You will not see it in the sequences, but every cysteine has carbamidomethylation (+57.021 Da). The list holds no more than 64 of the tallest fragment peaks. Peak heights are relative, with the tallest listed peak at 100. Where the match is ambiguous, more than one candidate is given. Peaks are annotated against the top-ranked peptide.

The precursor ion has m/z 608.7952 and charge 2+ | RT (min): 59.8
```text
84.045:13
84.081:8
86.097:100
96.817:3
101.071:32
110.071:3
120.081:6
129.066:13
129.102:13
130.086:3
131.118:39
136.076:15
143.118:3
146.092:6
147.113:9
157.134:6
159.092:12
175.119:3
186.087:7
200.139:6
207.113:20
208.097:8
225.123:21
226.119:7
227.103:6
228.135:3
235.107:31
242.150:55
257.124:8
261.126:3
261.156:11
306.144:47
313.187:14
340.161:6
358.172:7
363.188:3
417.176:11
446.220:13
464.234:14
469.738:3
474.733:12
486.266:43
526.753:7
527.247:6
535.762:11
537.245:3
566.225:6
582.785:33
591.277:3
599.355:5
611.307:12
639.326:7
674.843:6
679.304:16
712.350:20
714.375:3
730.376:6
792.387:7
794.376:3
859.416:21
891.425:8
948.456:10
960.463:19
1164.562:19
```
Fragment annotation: 147.113 y1 +K | 363.188 y3 +TD | 464.234 y4 +T | 611.307 y5 +F | 712.350 y6 +T | 859.416 y7 +F | 960.463 y8 +T | 129.066 b2 +AG | 257.124 b3 +Q | 358.172 b4 +T | 129.102 y1-H2O | 130.086 y1-NH3 | 446.220 y4-H2O | 535.762 y9-H2O++ | 340.161 b4-H2O | 101.071 a2 | 84.045 imm. Q-NH3 | 84.081 imm. K-NH3 | 120.081 imm. F
Candidates:
#1 AGQTFTFTTDK (confident)
Modified residues: none
Formula: C54H81N13O19
Intensity explained: 26%
Bonds covered: 8 of 10
Protein's organism: Escherichia coli
Measured neutral mass: 1215.576 Da

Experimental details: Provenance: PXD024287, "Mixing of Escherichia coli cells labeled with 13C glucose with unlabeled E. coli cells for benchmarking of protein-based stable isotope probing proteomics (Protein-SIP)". The sample derives from Escherichia coli. Recorded for this sample: strain: K-12; material: cell pellet; medium: M9 minimal medium with glucose. Digestion protease: trypsin. Spectra from Q Exactive Plus, fragmentation method HCD.